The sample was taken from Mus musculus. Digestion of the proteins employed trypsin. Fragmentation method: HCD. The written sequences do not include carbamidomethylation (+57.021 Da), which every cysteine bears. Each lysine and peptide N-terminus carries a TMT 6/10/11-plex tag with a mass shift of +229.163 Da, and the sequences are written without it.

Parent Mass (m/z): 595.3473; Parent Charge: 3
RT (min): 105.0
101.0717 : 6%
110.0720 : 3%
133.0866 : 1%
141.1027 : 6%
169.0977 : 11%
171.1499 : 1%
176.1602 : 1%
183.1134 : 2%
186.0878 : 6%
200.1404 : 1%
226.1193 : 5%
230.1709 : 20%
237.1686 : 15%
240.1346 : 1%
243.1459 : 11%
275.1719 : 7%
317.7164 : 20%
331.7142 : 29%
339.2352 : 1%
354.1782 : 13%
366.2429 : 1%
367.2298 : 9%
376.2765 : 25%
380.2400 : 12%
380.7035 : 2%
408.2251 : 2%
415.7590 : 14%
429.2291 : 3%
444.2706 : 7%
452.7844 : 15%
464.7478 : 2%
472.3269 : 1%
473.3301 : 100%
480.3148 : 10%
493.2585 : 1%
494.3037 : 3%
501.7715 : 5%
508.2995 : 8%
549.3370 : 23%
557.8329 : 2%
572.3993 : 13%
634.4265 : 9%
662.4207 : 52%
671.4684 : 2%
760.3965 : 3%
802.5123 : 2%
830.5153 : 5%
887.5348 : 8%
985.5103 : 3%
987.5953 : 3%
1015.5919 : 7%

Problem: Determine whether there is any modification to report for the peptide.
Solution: Yes. Modification(s): phosphorylation on S3.

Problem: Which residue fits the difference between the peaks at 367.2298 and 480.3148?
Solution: The difference is 113.0850, which corresponds to leucine or isoleucine (L/I), residue mass 113.0841.

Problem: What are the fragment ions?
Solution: 101.0717 is imm(Q); 110.0720 is imm(H); 141.1027 is internal PA-CO; 169.0977 is internal PA; 186.0878 is internal GQ; 226.1193 is internal PAG; 230.1709 is cleaved tag; 237.1686 is y2++; 275.1719 is b3-H3PO4++; 331.7142 is b4-H3PO4++; 339.2352 is a1; 354.1782 is internal PAGQ; 367.2298 is b1; 376.2765 is y1; 380.2400 is b5-H3PO4++; 380.7035 is b4++; 415.7590 is b6-H3PO4++; 429.2291 is b5++; 444.2706 is b7-H3PO4++; 464.7478 is b6++; 473.3301 is y2; 480.3148 is b2; 493.2585 is b7++; 508.2995 is b8-H3PO4++; 549.3370 is b3-H3PO4; 557.8329 is b9-H3PO4++; 572.3993 is y3; 662.4207 is b4-H3PO4; 671.4684 is y4; 760.3965 is b4; 830.5153 is b6-H3PO4; 887.5348 is b7-H3PO4; 985.5103 is b7; 1015.5919 is b8-H3PO4

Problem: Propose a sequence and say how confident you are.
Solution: HLS[+79.9663]LPAGQVVPK (99%)

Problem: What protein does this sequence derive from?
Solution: Hyccin 2 (Hycc2, Q8C729), residues 428 to 439.

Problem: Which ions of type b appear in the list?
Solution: b1, b2, b4, b5, b6 and b7.